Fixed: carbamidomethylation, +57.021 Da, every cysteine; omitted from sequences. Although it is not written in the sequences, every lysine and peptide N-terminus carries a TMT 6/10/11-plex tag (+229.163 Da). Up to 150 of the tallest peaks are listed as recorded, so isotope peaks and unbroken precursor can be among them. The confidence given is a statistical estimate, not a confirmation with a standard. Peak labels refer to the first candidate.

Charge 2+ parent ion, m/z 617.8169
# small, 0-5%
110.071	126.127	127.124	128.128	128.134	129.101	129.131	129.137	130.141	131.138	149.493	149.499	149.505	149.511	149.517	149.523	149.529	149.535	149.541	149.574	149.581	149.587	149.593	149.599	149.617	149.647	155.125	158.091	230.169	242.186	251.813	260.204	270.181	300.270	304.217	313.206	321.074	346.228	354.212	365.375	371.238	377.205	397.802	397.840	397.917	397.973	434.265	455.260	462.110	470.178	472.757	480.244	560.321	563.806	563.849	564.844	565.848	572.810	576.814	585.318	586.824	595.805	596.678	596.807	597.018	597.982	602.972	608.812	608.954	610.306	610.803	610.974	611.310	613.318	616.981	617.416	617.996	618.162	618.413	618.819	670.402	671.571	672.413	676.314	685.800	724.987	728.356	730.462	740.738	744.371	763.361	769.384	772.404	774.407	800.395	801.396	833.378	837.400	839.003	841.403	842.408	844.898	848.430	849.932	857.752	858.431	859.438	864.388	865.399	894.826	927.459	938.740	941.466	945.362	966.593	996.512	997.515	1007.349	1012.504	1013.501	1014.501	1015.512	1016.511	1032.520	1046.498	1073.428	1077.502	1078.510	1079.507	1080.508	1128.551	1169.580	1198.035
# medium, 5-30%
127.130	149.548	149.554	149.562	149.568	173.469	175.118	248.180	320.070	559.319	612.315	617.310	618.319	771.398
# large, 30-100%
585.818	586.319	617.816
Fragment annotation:
y1: 175.118
y3: 371.238
y5: 559.319
y7: 771.398
y8: 858.431
b1: 377.205
b4: 676.314
b6: 864.388
y1-NH3: 158.091
y3-NH3: 354.212
y4-NH3: 455.260
y8-NH3: 841.403
b4-CH4SO: 612.315
b6-CH4SO: 800.395
b8-CH4SO: 996.512
parent-CH4SO 2+: 585.818
parent-H2O 2+: 608.812
parent 2+: 617.816
cleaved tag: 230.169
reporter: 126.127
reporter: 127.124
reporter: 127.130
reporter: 128.128
reporter: 128.134
reporter: 129.131
reporter: 129.137
reporter: 130.141
reporter: 131.138
y5 isotope: 560.321
parent-CH4SO 2+ isotope: 586.319
parent-CH4SO 2+ 2nd isotope: 586.824
b4-CH4SO isotope: 613.318
parent 2+ isotope: 618.319
parent 2+ 2nd isotope: 618.819
y7 isotope: 772.404
b6-CH4SO isotope: 801.396
y8-NH3 isotope: 842.408
y8 isotope: 859.438
b6 isotope: 865.399
b8-CH4SO isotope: 997.515
Candidate: M(+15.99)SPDSTPVR (probable)
Mods: oxidation on M1
Elemental formula: C48[13C]4H88N13[15N]O18S
Theoretical neutral mass: 1233.6226 Da
Precursor mass error: -2.7 ppm
Share of listed intensity explained: 60%

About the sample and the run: Origin (species): Thermochaetoides thermophila. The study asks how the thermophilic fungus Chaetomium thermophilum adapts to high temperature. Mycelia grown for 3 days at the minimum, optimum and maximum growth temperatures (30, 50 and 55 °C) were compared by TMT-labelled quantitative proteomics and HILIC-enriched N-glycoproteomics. Recorded for this sample: strain: CGMCC 3.17990; material: mycelium; medium: CCM medium; time: 3 days growth; temperature: 30, 50 and 55 °C mixed in one TMT set; fraction: 17. Enzyme used for proteolysis: trypsin. The peptide ions were fragmented by HCD; the mass spectrometer was Q Exactive Plus.